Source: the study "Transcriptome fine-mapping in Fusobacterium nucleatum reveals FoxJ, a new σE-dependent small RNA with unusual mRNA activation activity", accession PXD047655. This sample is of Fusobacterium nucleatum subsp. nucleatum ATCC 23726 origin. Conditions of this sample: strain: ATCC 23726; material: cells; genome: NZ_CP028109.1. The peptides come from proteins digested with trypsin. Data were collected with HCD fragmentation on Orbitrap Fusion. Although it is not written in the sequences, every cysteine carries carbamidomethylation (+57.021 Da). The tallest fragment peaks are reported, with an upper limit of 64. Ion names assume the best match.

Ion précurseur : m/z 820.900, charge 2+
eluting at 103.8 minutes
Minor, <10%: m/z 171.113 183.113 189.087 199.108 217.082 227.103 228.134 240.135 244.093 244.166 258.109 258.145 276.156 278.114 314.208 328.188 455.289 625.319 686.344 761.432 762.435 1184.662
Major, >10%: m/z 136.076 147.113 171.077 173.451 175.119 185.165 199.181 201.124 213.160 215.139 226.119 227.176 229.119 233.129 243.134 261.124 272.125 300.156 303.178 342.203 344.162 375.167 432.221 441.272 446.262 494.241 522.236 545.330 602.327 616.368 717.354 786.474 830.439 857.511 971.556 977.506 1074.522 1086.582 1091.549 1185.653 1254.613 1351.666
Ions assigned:
m/z 175.119: y1 +R
m/z 303.178: y2 +Q
m/z 432.221: y3 +E
m/z 602.327: y5 +GL
m/z 717.354: y6 +D
m/z 830.439: y7 +L
m/z 977.506: y8 +F
m/z 1091.549: y9 +N
m/z 1254.613: y10 +Y
m/z 1351.666: y11 +P
m/z 189.087: b2 +ST
m/z 1074.522: y9-NH3
m/z 171.077: b2-H2O
m/z 272.125: b3-H2O
m/z 171.113: int. GL
m/z 199.108: int. TP
m/z 201.124: int. LD-CO
m/z 215.139: int. LE-CO
m/z 229.119: int. LD
m/z 233.129: int. PY-CO
m/z 243.134: int. LE
m/z 258.109: int. EQ
m/z 261.124: int. PY
m/z 278.114: int. YN
m/z 300.156: int. TTP
m/z 375.167: int. PYN
m/z 522.236: int. PYNF
m/z 136.076: imm Y
Putative IDs:
  STTPYNFLDGLEQR [0.99]
Monoisotopic mass: 1639.7842 Da
Backbone bonds with an ion: 11 of 13
Source protein: Autotransporter beta-domain protein (HMPREF0397_1159, D5RD74)
Position in protein: 1973-1986
Precursor neutral mass: 1639.785 Da
Order taken from the database: S1-T2, G10-L11